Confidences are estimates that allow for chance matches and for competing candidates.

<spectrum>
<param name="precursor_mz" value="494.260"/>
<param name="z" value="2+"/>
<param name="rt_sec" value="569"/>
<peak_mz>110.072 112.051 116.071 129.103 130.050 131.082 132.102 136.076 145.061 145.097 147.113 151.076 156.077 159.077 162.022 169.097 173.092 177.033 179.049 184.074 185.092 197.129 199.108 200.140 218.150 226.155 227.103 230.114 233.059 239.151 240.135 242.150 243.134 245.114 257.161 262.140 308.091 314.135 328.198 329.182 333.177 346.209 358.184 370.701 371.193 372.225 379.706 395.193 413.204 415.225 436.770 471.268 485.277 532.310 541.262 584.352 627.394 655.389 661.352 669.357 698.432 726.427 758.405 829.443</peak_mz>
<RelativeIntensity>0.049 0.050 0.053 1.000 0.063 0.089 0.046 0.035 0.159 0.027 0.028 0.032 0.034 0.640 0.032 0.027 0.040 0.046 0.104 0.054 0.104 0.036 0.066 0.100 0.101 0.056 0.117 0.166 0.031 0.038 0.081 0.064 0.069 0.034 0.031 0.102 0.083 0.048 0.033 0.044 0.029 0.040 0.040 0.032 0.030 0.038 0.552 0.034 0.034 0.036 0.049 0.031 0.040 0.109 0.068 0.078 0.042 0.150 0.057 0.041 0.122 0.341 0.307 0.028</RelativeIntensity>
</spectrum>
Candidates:
1) TGAPESVQKA, confident
Formula: C41H70N12O16
Calculated monoisotopic mass: 986.5033 Da
Cleavages seen: 6 of 9
Protein match: Far upstream element-binding protein 2 (Khsrp, Q3U0V1)
Organism: Mus musculus
Measured neutral mass: 986.505 Da
Stretches of unproven order: T1-G2, S6-V7, K9-A10
Annotated peaks:
mz,ion
218.150,y2
346.209,y3
532.310,y5
661.352,y6
758.405,y7
379.706,y7 2+
829.443,y8
415.225,y8 2+
159.077,b2
230.114,b3
200.140,y2-H2O
328.198,y3-H2O
329.182,y3-NH3
370.701,y7-H2O 2+
371.193,y7-NH3 2+
131.082,a2
314.135,PES internal
413.204,PESV internal
541.262,PESVQ internal
669.357,PESVQK internal

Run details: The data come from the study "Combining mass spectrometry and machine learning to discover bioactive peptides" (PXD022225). Organism: Mus musculus. Data were acquired on peptides that had not been treated with a protease. Method used for fragmentation: HCD.